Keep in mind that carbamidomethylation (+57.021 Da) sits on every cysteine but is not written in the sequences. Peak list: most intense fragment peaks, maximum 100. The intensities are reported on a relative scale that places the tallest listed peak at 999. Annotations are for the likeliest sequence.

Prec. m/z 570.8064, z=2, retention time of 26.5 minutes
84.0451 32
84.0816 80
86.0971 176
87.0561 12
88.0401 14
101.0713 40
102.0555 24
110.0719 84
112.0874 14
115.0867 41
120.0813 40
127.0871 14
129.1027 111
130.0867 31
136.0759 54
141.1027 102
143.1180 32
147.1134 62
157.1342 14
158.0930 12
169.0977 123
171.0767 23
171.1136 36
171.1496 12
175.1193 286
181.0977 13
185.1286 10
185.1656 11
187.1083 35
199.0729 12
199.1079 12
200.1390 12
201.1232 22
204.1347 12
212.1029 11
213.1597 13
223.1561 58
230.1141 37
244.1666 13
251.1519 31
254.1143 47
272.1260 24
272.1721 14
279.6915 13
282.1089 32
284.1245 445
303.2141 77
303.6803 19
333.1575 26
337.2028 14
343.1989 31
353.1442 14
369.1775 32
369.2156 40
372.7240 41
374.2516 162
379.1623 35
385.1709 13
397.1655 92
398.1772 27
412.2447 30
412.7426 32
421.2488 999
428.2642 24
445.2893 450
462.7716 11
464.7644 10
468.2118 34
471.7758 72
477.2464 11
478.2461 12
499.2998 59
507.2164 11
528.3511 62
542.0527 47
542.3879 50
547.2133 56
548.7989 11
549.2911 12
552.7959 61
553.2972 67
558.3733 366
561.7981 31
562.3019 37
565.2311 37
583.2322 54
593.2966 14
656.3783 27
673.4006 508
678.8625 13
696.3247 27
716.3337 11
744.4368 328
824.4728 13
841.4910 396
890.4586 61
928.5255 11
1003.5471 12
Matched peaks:
ion	m/z
y1 +R	175.1193
y2 +K	303.2141
y3 +A	374.2516
y4 +A	445.2893
y5 +I	558.3733
y5 2+	279.6915
y6 +D	673.4006
y6 2+	337.2028
y7 +A	744.4368
y7 2+	372.7240
y8 +P	841.4910
y8 2+	421.2488
y9 2+ +T	471.7758
b2 +(-17.03)-QS	199.0729
b4 +TP	397.1655
b5 +A	468.2118
b6 +D	583.2322
b7 +I	696.3247
y1-NH3	158.0930
y4-NH3	428.2642
y6-NH3	656.3783
y8-NH3	824.4728
y8-H2O 2+	412.2447
y8-NH3 2+	412.7426
y9-H2O 2+	462.7716
b3-H2O	282.1089
b4-H2O	379.1623
b6-H2O	565.2311
a1	84.0451
a2	171.0767
a3	272.1260
a4	369.1775
p-H2O 2+	561.7981
int PA-CO	141.1027
int IA-CO	157.1342
int PA	169.0977
int TP-CO	171.1136
int TP-H2O	181.0977
int IA	185.1286
int TP	199.1079
int AK	200.1390
int PAD	284.1245
int TPAD	385.1709
immonium K-NH3	84.0816
immonium L/I	86.0971
immonium D	88.0401
immonium Q	101.0713
immonium R-NH3	112.0874
p-H2O 2+ iso1	562.3019
Proposed peptide: (-17.03)-QSTPADIAAKR
Assignment confidence: 99%
Alternative assignments: none
Monoisotopic mass: 1139.5935 Da
Mass error: +4.2 ppm
Backbone bonds with an ion: 9 of 10
Neutral mass: 1139.598 Da

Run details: The sample comes from Burkholderia sp. H5.7(2011). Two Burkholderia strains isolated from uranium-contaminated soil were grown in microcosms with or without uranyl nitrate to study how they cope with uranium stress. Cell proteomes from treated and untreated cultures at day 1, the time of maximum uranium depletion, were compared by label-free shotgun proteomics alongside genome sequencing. Cell pellets lysed in SDS buffer with freeze-thaw and bead beating; SDS-PAGE lanes cut into four sections, in-gel trypsin digestion; nanoLC C18 60 min gradient, Q Exactive HF data-dependent MS/MS; three technical replicates. The sample: strain: SRS-46; genome: SAMN08567954; material: cells; treatment: untreated (no uranium); dose: 0 µM uranium; time: 1 day; medium: 4 M medium with 0.04% yeast extract. Cleaved with trypsin.